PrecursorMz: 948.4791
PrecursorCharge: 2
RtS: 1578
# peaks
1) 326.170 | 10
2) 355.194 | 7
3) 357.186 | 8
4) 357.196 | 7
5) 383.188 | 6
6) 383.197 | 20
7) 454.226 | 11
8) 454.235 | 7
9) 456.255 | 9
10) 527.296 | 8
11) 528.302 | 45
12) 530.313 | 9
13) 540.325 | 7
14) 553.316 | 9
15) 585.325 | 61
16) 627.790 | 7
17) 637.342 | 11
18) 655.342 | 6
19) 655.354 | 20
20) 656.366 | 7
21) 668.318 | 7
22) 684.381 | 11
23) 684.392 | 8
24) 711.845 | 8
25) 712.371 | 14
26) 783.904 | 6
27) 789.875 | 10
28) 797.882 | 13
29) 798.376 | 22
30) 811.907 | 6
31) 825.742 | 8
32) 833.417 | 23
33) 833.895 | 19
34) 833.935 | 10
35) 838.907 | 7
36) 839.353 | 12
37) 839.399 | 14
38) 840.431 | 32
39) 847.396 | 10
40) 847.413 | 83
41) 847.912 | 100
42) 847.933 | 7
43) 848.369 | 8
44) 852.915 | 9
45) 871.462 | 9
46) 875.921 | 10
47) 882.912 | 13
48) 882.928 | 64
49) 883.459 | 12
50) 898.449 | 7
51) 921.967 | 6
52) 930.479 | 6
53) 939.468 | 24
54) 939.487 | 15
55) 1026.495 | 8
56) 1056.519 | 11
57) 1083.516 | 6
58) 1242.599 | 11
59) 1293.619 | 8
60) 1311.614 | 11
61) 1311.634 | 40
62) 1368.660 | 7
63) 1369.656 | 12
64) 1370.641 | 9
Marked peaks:
y5	528.302
y6 +G	585.325
y7 +V	684.392
y11	1056.519
y14 +QGQ	1369.656
b3 +EAR	357.186
b4 +V	456.255
b5 +A	527.296
b6 +Q	655.354
b7 +G	712.371
b8 +Q	840.431
b10 +GE	1026.495
b11 +G	1083.516
b13 +EV	1311.634
b14 +G	1368.660
b16^2+ +PE	797.882
b17^2+ +V	847.413
b18^2+ +A	882.928
b6-H2O	637.342
b13-H2O	1293.619
b17-NH3^2+	838.907
a7	684.381
precursor-H2O^2+	939.468
internal PEV	326.170
b17^2+ M+1	847.912
First choice: EARVAQGQGEGEVGPEVAL
Confidence: 0.99
Elemental formula: C79H130N24O30 | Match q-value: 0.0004 | Taxon: Mus musculus | Precursor neutral mass: 1894.944 Da | Residues the ladder does not order: E1-R3, G9-E10, P15-E16

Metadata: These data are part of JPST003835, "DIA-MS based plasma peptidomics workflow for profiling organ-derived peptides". The material is from Mus musculus. Recorded for this sample: material: liver; extract: endogenous peptide extract. The peptides were measured without protease digestion. MS/MS acquired on timsTOF HT.